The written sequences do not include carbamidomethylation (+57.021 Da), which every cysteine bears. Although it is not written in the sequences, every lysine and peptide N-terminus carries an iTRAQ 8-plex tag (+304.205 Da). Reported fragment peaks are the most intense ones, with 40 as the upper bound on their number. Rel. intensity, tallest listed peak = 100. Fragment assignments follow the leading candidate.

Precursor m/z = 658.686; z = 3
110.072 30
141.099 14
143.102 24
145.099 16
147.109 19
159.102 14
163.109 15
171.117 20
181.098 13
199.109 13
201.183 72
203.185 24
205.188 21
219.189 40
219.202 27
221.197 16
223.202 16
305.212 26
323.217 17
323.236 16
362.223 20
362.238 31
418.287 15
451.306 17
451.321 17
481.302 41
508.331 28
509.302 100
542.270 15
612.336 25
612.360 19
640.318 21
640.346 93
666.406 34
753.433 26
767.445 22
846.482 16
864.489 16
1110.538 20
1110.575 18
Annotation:
181.098 → internal-PT-H2O
199.109 → internal-PT
305.212 → tag ion
362.238 → b1
451.321 → y1
481.302 → a2
508.331 → y2
509.302 → b2
612.360 → a3
640.346 → b3
666.406 → y4
753.433 → b4
767.445 → y5
846.482 → y6-H2O
1110.538 → b8
Possible identities:
  GFMIQGGDPTGTGK - 99%
Formula: C72[13C]14H140N22[15N]2O26S
Intensity explained: 48%
Bond coverage: 9 of 13
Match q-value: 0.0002
Precursor neutral mass: 1973.036 Da
Residues the ladder does not order: Q5-D8, G11-T12

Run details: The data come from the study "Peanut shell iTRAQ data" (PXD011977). The sample is from Arachis hypogaea. Sample details: run type: fraction series; material: shell; extract: high-pH reversed-phase peptide fraction; itraq channels: mixed treatment conditions. The protease used was trypsin. Acquisition was done on TripleTOF 5600.